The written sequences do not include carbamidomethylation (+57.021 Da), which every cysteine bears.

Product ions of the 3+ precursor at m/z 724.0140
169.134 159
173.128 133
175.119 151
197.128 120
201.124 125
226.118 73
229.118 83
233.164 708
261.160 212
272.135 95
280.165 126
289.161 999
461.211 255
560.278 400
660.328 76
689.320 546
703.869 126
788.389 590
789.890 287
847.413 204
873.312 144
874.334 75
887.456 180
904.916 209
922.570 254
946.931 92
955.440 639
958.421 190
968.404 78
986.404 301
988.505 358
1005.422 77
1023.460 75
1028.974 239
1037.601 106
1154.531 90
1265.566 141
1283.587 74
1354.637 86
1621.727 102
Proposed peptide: IFTDDGDSIPVTVVEVGDNR plus a sodium ion in place of a proton (+21.982 Da), site not determined, probability 0.90
Measured neutral mass: 2169.020 Da
Assigned peaks: {"175.119": "y1 +R", "289.161": "y2 +N", "461.211": "y4 +GD", "560.278": "y5 +V", "689.320": "y6 +E", "788.389": "y7 +V", "887.456": "y8 +V", "988.505": "y9 +T", "789.890": "y15^2+", "904.916": "y17^2+ +DD", "955.440": "y18^2+ +T", "1028.974": "y19^2+ +F", "261.160": "b2 +IF", "986.404": "b9", "272.135": "y2-NH3", "946.931": "y18-NH3^2+", "968.404": "b9-H2O", "1265.566": "b12-H2O", "233.164": "a2", "169.134": "int. PV-CO", "173.128": "int. SI-CO", "197.128": "int. PV", "201.124": "int. SI", "229.118": "int. VE"}

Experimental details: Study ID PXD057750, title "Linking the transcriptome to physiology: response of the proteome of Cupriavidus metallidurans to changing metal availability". Sample species: Cupriavidus metallidurans CH34. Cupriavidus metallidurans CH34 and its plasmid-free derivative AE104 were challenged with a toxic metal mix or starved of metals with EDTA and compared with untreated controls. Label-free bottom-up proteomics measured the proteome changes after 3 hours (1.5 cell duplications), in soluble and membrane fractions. Protein cleavage by trypsin. Recorded with HCD fragmentation (instrument: Orbitrap Exploris 480).